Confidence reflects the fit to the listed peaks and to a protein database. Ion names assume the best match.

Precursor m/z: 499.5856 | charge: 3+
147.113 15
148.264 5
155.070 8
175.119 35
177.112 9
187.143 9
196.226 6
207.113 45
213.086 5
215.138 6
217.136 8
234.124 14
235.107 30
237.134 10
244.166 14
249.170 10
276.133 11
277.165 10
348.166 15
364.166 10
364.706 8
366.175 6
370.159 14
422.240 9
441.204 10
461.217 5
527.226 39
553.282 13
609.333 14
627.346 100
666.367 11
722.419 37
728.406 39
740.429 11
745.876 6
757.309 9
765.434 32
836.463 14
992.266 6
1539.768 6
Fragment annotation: {"y1 +K": 147.113, "y3 +C(cam)G": 364.166, "y4 +Y": 527.226, "y6 +TE": 757.309, "b5": 627.346, "b6 +L": 740.429, "y6-18^2+": 370.159, "b5-18": 609.333, "b6-18": 722.419}
First choice: LRLEDLTEYC(cam)GK
Confidence in the match: 90%
Not ruled out: none in contention
Modified residues: carbamidomethylation on C10; Chemical formula: C64H105N17O22S; Calculated monoisotopic mass: 1495.7341 Da; Mass error: +0.6 ppm; Bond coverage: 5 of 11; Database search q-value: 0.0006; From protein: DUF19 domain-containing protein (CELE_D1086.6, O17729); Position in protein: 257-268; Species: Caenorhabditis elegans

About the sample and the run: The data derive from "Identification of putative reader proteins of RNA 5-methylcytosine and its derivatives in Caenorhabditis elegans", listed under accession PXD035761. Biological source: Caenorhabditis elegans. The protease here was trypsin. Acquisition instrument: Q Exactive. Fragment m/z values are singly charged equivalents where a charge could be assigned, and as recorded otherwise.